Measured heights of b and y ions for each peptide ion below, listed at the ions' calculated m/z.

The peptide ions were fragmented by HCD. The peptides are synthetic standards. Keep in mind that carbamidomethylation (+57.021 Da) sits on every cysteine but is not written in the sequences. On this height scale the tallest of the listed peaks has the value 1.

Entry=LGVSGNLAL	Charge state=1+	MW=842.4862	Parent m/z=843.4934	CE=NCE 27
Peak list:
171.113 = 0.03 b2
203.139 = 0.03 y2
270.181 = 0.07 b3
316.223 = 0.04 y3
357.213 = 0.11 b4
414.235 = 0.08 b5
430.266 = 0.04 y4
487.287 = 0.07 y5
528.278 = 0.53 b6
574.320 = 0.21 y6
641.362 = 1.00 b7
673.388 = 0.10 y7
712.399 = 0.77 b8
730.409 = 0.07 y8

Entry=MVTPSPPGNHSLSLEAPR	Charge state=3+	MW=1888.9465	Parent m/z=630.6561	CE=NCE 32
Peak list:
231.116 = 0.16 b2
272.172 = 0.01 y2
332.164 = 0.07 b3
343.209 = 0.05 y3
472.251 = 0.02 y4
585.336 = 0.01 y5
639.333 = 0.20 y12²⁺
672.367 = 0.07 y6
687.860 = 1.00 y13²⁺
731.376 = 0.17 y14²⁺
779.902 = 0.11 y15²⁺
785.452 = 0.04 y7
830.426 = 0.08 y16²⁺
872.484 = 0.07 y8
1009.543 = 0.04 y9
1180.607 = 0.01 y11
1277.660 = 0.09 y12
1374.712 = 0.02 y13

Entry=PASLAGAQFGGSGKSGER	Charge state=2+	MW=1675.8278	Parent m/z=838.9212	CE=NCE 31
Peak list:
169.097 = 0.36 b2
175.119 = 0.21 y1
256.129 = 0.73 b3
304.162 = 0.03 y2
361.183 = 0.05 y3
369.213 = 0.40 b4
440.250 = 0.30 b5
448.215 = 0.20 y4
497.272 = 0.09 b6
568.309 = 0.17 b7
576.310 = 0.03 y5
619.300 = 0.12 y13²⁺
633.331 = 0.09 y6
654.818 = 0.15 y14²⁺
696.367 = 0.17 b8
711.360 = 0.10 y15²⁺
720.363 = 0.05 y7
754.876 = 0.32 y16²⁺
777.385 = 0.16 y8
790.395 = 0.12 y17²⁺
834.406 = 0.76 y9
843.436 = 0.15 b9
981.475 = 0.66 y10
1109.533 = 0.58 y11
1180.571 = 0.29 y12
1237.592 = 1.00 y13
1308.629 = 0.57 y14
1421.713 = 0.11 y15
1508.745 = 0.04 y16